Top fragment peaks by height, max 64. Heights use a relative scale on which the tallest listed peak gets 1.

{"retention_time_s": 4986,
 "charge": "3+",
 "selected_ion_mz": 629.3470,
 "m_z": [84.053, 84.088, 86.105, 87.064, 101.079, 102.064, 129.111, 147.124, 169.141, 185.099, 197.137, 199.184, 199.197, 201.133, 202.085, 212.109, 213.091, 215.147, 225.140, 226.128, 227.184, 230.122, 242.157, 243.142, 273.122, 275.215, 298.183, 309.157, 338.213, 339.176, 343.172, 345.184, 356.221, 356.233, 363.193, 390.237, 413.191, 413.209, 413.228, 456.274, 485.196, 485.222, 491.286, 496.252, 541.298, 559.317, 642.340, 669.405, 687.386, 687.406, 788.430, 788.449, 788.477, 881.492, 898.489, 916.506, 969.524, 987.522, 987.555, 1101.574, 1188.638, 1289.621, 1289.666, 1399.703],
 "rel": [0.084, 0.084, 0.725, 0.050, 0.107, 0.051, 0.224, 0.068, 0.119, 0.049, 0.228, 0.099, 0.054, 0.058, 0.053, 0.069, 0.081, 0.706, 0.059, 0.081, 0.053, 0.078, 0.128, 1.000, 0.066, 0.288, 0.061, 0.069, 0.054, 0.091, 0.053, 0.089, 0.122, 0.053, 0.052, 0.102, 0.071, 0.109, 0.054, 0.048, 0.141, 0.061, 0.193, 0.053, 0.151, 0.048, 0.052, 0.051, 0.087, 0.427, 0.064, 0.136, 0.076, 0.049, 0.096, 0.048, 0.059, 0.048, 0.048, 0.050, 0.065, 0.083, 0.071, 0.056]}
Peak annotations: [(338.213, "b3-H2O"), (356.221, "b3"), (390.237, "y3"), (491.286, "y4"), (669.405, "y6-H2O"), (687.406, "y6"), (788.449, "y7"), (881.492, "b8-H2O"), (898.489, "y8-H2O"), (916.506, "y8"), (969.524, "y9-H2O"), (987.555, "y9"), (1101.574, "y10"), (1188.638, "y11"), (1289.666, "y12"), (1399.703, "y13-H2O")]
Hits: {"IEIIQTSNAQTPVTDKK": "50%", "IEILQTSNAQTPVTDKK": "50%"}
The sequence fits with Ile and with Leu.

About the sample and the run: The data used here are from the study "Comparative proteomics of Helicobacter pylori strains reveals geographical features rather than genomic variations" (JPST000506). The sample: organism: Helicobacter pylori. Digestion: trypsin.